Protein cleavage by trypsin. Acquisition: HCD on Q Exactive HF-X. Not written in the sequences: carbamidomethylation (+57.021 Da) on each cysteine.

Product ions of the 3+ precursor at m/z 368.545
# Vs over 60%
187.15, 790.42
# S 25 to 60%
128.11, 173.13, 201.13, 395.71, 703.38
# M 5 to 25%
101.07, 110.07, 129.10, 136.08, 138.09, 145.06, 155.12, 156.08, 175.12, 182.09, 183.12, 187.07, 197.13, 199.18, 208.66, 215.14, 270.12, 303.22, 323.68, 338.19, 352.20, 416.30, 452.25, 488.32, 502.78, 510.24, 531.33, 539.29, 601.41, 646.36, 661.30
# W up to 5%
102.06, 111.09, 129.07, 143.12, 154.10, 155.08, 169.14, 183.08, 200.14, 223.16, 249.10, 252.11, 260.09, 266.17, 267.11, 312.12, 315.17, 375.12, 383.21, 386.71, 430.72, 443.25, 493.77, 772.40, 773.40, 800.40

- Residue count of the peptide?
  Length: 10 residues.

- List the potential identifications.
  1. VTLSGDDLKR	very strong

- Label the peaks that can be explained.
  [(145.06, "internal-SG"), (173.13, "a2"), (175.12, "y1"), (183.12, "b2-H2O"), (187.15, "internal-TL-CO"), (197.13, "internal-TL-H2O"), (200.14, "y3-NH3++"), (201.13, "b2"), (208.66, "y3++"), (215.14, "internal-TL"), (260.09, "internal-SGD"), (266.17, "y4++"), (303.22, "y2"), (315.17, "y5-NH3++"), (323.68, "y5++"), (352.20, "y6++"), (375.12, "internal-SGDD"), (386.71, "y7-H2O++"), (395.71, "y7++"), (416.30, "y3"), (443.25, "y8-H2O++"), (452.25, "y8++"), (493.77, "y9-H2O++"), (502.78, "y9++"), (531.33, "y4"), (646.36, "y5"), (703.38, "y6"), (772.40, "y7-H2O"), (773.40, "y7-NH3"), (790.42, "y7")]

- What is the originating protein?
  Adhesin domain-containing protein (CKN69_00425, A0A7Z8G5Q1, Carnobacterium divergens), residues 433 to 442.